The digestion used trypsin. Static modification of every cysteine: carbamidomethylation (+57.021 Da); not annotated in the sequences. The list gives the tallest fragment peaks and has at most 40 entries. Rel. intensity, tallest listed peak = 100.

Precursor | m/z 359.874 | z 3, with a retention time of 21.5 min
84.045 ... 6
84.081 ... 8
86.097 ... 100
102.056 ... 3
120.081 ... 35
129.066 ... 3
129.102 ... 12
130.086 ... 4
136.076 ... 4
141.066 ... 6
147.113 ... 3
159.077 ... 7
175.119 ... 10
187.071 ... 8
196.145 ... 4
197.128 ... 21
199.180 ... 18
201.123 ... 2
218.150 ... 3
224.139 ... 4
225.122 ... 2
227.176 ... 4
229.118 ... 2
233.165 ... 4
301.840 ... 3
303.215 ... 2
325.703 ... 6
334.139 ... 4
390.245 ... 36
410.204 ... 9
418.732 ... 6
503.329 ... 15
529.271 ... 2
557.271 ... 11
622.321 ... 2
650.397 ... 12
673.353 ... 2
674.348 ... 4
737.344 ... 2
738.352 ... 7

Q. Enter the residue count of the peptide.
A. 9 residues long.

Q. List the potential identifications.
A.
1. QLGEFISKR (0.99)

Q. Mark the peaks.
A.
- y1, 175.12
- y2, 303.22
- y3, 390.25
- y4, 503.33
- y5, 650.40
- y5^2, 325.70
- y7^2, 418.73
- b2-18, 224.14
- b2-17, 225.12
- b4-18, 410.20
- b5-18, 557.27
- GE-28 internal, 159.08
- GE internal, 187.07
- IS internal, 201.12
- GEF internal, 334.14
- E-18 immonium, 84.05
- K-17 immonium, 84.08
- L/I immonium, 86.10
- E immonium, 102.06
- F immonium, 120.08